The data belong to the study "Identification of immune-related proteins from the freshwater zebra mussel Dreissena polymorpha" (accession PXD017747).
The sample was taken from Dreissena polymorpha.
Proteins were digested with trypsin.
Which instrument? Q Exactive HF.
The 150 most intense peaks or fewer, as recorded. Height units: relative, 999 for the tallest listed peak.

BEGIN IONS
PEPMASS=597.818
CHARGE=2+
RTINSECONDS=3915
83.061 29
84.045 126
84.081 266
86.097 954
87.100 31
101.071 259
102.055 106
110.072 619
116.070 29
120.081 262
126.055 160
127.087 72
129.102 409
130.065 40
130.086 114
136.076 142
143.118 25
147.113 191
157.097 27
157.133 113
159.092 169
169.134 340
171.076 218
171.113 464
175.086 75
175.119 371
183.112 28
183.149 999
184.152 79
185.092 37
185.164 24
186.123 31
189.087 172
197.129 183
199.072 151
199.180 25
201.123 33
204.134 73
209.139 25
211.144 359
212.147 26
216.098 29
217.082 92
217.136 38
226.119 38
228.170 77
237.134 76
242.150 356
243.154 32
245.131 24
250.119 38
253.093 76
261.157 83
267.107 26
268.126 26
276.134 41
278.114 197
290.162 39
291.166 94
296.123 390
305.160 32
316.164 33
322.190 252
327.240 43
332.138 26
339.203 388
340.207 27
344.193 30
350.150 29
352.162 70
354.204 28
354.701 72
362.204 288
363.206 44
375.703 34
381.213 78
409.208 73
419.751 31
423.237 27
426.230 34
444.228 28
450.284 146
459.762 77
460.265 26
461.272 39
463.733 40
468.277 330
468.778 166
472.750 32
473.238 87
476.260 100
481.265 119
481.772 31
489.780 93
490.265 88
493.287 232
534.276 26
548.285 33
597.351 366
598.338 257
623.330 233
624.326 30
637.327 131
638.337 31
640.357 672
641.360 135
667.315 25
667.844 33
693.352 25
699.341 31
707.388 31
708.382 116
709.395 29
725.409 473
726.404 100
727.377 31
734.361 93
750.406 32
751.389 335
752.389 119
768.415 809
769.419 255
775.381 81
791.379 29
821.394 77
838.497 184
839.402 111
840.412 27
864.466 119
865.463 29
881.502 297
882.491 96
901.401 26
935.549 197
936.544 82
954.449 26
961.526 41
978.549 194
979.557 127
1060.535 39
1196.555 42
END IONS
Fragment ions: y1 at 175.119, y2 at 322.190, y3 at 493.287, y4 at 640.357, y5 at 768.415, y6 at 881.502, y7 at 978.549, y7²⁺ at 489.780, b2 at 217.082, y2-NH3 at 305.160, y3-NH3 at 476.260, y4-NH3 at 623.330, y5-NH3 at 751.389, y6-NH3 at 864.466, y7-NH3 at 961.526, y7-NH3²⁺ at 481.265, b2-H2O at 199.072, b3-H2O at 296.123, b4-H2O at 409.208, a1 at 102.055, a2 at 189.087, int. PLQ at 339.203, imm E-H2O at 84.045, imm L/I at 86.097, imm Q at 101.071, imm F at 120.081, imm L/I M+1 at 87.100, int. PLQ M+1 at 340.207, y4 M+1 at 641.360, y5-NH3 M+1 at 752.389, y5 M+1 at 769.419, y6-NH3 M+1 at 865.463, y7 M+1 at 979.557
Sequences that fit:
1. ESPLQFK[Carbamyl]FR: 0.90
Elemental formula: C55H83N15O15
Matched intensity: 40%
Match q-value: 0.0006
Source protein: FERM domain-containing protein (DPMN_055454, A0A9D4CQT9)
Neutral mass: 1193.621 Da